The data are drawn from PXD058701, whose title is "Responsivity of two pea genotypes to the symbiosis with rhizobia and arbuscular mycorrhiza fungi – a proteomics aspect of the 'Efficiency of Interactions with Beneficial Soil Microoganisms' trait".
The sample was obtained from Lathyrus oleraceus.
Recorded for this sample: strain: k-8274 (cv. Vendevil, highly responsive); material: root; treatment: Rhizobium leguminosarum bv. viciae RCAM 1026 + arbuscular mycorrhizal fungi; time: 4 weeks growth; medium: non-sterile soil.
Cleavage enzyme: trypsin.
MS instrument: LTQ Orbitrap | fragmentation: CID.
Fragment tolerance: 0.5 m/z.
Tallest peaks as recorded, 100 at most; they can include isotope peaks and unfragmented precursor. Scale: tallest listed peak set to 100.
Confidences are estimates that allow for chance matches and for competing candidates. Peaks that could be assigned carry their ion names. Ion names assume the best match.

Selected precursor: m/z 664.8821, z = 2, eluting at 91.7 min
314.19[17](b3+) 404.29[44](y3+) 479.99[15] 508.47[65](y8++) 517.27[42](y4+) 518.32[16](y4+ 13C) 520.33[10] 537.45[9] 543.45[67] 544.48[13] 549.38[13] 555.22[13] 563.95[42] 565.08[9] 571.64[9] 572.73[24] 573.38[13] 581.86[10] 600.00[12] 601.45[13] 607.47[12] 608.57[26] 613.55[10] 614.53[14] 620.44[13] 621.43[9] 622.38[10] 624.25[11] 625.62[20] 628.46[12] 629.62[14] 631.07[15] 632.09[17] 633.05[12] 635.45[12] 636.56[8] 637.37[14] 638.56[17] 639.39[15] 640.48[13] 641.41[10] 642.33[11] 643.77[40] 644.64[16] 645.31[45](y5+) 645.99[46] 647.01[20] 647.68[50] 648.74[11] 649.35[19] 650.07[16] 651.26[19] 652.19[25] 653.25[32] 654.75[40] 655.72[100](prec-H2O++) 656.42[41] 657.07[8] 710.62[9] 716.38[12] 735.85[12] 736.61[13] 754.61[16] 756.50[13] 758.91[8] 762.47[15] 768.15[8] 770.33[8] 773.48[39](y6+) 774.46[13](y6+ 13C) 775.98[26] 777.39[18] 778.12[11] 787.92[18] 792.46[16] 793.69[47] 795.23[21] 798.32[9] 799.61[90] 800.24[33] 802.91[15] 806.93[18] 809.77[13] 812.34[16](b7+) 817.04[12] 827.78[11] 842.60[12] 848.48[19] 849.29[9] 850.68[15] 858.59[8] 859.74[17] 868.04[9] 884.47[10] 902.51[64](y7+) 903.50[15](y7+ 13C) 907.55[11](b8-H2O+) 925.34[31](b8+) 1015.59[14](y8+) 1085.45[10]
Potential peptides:
1. LAEIEQKLTQR (0.99)
Mods: none
Chemical formula: C57H101N17O19
Calculated monoisotopic mass: 1327.7460 Da
Precursor mass error: +2.8 ppm
Intensity explained: 26%
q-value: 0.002
Neutral mass: 1327.750 Da